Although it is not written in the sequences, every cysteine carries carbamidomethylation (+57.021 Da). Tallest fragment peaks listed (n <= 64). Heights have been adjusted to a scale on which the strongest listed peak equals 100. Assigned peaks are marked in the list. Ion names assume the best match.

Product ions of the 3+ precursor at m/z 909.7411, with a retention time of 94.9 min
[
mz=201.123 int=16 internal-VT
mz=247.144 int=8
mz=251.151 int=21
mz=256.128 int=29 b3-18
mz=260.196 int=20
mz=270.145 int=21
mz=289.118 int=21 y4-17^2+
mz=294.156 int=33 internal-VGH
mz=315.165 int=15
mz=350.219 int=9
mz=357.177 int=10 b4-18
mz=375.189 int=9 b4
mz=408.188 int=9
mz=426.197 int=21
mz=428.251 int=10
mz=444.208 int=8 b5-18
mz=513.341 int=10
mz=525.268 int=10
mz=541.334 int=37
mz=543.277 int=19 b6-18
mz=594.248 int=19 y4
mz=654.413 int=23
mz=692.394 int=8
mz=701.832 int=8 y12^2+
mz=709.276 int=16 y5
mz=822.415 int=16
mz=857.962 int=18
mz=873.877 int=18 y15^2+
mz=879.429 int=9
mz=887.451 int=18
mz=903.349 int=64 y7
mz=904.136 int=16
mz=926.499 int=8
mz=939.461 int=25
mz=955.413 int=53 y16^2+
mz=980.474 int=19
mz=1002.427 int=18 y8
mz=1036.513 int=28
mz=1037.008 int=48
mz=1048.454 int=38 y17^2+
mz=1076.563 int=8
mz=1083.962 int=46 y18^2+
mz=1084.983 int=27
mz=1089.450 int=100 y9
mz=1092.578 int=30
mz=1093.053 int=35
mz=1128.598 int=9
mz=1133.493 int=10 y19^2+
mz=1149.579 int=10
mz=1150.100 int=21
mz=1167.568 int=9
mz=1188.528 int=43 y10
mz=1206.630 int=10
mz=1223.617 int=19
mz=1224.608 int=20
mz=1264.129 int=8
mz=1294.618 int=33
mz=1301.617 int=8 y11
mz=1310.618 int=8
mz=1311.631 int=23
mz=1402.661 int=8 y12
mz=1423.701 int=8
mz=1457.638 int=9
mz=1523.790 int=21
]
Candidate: SSVTSVAWYDNDTLVSVGHDCCVR [0.99]
Elemental formula: C114H175N33O41S2
Calculated monoisotopic mass: 2726.2065 Da
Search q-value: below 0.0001
Observed mass: 2726.201 Da
Residues whose order the peaks leave open: S1-T4, D10-D12, G18-H19, C21-R24

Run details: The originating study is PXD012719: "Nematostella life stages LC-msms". organism=Nematostella vectensis. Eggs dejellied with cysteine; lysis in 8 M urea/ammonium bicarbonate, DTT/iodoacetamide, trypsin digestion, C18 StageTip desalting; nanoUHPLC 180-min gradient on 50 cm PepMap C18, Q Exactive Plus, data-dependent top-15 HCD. Digestion: trypsin. MS/MS fragmentation: HCD.